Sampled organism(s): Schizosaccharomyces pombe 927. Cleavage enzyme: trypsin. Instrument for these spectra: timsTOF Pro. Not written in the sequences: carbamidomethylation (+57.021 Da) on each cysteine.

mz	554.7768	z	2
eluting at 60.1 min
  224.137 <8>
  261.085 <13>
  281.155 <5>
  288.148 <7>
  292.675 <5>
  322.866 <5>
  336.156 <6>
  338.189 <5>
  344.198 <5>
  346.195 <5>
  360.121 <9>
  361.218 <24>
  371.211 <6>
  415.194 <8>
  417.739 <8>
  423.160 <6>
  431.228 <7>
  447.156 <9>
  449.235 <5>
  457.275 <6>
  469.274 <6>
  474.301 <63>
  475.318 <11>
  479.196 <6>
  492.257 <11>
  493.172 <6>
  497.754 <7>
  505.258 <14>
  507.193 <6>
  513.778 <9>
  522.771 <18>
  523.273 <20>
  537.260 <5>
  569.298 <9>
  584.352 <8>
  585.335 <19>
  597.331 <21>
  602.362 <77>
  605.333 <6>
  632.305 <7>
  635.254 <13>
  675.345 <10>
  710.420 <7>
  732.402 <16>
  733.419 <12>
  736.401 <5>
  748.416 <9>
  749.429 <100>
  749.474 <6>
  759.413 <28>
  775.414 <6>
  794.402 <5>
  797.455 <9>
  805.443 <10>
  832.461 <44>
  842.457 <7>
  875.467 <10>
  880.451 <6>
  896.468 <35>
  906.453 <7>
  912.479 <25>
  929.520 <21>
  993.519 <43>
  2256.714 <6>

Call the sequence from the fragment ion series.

The neutral mass is 1107.539 Da for the 2+ precursor at m/z 554.7768.

From the C-terminus, the y series, with water plus one proton (19.018) as its origin:
y(n) 361.218: +342.200 = a mass that would fit R + W
y(n) 474.301: +113.083 = L/I
y(n) 602.362: +128.061 = Q
y(n) 749.429: +147.067 = F
y(n) 896.468: +147.039 = M(+15.99)
y(n) 993.519: +97.051 = P
MH+ exceeds the last y ion by 115.03, corresponding to D

Reading from the N-terminal end, the b series starts at a proton (1.007):
b(n) 360.121: +359.114 = a stretch of undetermined residues
b(n) 507.193: +147.072 = F
b(n) 635.254: +128.061 = Q

Partial sequence: DPM[Oxidation]FQL[gap 342.200]. Leu and Ile weigh the same, so both are written L.

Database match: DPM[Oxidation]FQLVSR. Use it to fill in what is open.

VSR weighs 342.202, for the gap of 342.200.
Whole peptide: calculated 1107.538 Da, measured 1107.539.

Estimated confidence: very high, 99%
Fragment ions:
* 292.675 = y5-H2O++
* 344.198 = y3-NH3
* 360.121 = b3
* 361.218 = y3
* 457.275 = y4-NH3
* 474.301 = y4
* 479.196 = a4
* 507.193 = b4
* 584.352 = y5-H2O
* 585.335 = y5-NH3
* 602.362 = y5
* 635.254 = b5
* 732.402 = y6-NH3
* 749.429 = y6
* 832.461 = y7-CH4SO
* 896.468 = y7
* 929.520 = y8-CH4SO
* 993.519 = y8